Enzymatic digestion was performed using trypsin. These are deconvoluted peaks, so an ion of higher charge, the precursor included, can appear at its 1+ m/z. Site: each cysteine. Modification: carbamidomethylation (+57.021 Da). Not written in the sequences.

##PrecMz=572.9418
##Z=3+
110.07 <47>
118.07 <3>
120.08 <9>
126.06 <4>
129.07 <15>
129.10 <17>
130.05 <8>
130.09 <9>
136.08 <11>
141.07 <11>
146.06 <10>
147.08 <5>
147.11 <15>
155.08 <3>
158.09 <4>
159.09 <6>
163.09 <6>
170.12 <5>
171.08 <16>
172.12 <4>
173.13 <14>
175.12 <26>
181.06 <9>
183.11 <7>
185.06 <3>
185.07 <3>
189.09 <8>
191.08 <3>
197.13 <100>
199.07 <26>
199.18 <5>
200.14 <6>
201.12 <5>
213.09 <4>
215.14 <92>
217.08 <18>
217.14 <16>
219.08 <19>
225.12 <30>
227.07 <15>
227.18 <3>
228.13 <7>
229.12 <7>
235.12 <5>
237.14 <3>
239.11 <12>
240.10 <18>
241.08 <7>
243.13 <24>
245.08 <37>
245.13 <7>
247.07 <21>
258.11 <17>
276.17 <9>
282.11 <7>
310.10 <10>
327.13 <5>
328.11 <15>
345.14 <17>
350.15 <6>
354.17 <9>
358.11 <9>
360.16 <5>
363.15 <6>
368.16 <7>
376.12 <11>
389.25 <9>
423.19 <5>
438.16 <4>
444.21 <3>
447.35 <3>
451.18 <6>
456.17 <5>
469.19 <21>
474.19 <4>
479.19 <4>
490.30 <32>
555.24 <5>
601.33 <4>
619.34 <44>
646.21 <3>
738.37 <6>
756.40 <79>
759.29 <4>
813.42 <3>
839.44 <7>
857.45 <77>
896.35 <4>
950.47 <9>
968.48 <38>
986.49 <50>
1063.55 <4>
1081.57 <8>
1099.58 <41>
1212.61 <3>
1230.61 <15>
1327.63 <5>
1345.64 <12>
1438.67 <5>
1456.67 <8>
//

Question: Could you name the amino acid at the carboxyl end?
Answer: It is arginine (R).

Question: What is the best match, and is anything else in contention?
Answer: ELEDMLETHETLTR (confidence 0.99)

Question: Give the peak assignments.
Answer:
mz,ion
215.14,a2
756.40,y6
857.45,y7
986.49,y8
110.07,immonium H
619.34,y5
1099.58,y9
968.48,y8-H2O
245.08,internal ED
490.30,y4
225.12,b2-H2O
175.12,y1
243.13,b2
247.07,internal DM
469.19,b4-H2O
219.08,internal DM-CO
217.08,internal ED-CO
217.14,internal ML-CO
227.07,internal ED-H2O
1230.61,y10
239.11,internal TH
1345.64,y11
376.12,internal EDM
358.11,internal EDM-H2O
354.17,b3-H2O
276.17,y2
389.25,y3
1456.67,y12-H2O
1081.57,y9-H2O
368.16,internal ETH
245.13,internal ML
839.44,y7-H2O
350.15,internal ETH-H2O
360.16,internal DML
1327.63,y11-H2O
158.09,y1-NH3
601.33,y5-H2O
1212.61,y10-H2O

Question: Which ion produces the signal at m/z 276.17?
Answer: m/z: 276.17 | Ion: y2 | Description: the last 2 residues (TR), charge 1+

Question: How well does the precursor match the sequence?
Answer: Calculation gives m/z 572.9418, hence an error of 0.0 ppm.

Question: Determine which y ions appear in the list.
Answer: y1, y2, y3, y4, y5, y6, y7, y8, y9, y10 and y11.